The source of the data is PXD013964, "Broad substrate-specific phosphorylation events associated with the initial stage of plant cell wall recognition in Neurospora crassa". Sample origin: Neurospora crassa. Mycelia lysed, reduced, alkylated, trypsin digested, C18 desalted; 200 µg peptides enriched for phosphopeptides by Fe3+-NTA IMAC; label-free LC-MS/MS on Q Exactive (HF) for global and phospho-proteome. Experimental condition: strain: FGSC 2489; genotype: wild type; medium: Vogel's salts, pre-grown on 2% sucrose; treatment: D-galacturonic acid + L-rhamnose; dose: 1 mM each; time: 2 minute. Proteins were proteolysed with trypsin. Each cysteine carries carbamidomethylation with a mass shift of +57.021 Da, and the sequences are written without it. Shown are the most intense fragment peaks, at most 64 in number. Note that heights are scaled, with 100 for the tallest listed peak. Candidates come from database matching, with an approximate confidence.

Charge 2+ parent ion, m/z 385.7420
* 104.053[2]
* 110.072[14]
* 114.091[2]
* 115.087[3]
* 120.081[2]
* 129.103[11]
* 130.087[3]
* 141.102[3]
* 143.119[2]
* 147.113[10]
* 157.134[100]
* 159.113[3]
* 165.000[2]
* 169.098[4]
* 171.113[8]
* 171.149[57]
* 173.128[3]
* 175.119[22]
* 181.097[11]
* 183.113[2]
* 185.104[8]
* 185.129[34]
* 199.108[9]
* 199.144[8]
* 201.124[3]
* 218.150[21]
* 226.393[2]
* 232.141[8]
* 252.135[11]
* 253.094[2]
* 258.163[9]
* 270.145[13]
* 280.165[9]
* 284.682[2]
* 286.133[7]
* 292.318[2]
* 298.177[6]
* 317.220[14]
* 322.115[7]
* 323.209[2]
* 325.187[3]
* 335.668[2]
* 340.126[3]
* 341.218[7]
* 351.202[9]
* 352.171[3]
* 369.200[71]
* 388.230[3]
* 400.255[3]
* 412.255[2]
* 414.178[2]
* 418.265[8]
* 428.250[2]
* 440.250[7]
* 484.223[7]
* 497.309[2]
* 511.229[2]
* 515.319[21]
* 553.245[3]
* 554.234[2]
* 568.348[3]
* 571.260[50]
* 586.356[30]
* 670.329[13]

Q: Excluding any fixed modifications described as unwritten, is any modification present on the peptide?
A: No, none.

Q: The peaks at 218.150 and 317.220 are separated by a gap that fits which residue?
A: The separation is 99.070, consistent with valine (V) at residue mass 99.068.

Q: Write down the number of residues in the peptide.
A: 8 residues in total.

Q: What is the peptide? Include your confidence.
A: AIAPTVAK (99%)

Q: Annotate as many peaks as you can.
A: 147.113 -> y1; 218.150 -> y2; 317.220 -> y3; 418.265 -> y4; 515.319 -> y5; 258.163 -> y5 2+; 586.356 -> y6; 185.129 -> b2; 129.103 -> y1-H2O; 130.087 -> y1-NH3; 201.124 -> y2-NH3; 400.255 -> y4-H2O; 497.309 -> y5-H2O; 568.348 -> y6-H2O; 341.218 -> y7-H2O 2+; 157.134 -> a2; 252.135 -> int(APT-H2O); 270.145 -> int(APT); 280.165 -> int(PTV-H2O); 298.177 -> int(PTV)

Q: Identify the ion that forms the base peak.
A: The ion observed at m/z 157.134 is a2. It represents the first 2 residues (AI), charge 1+, minus CO.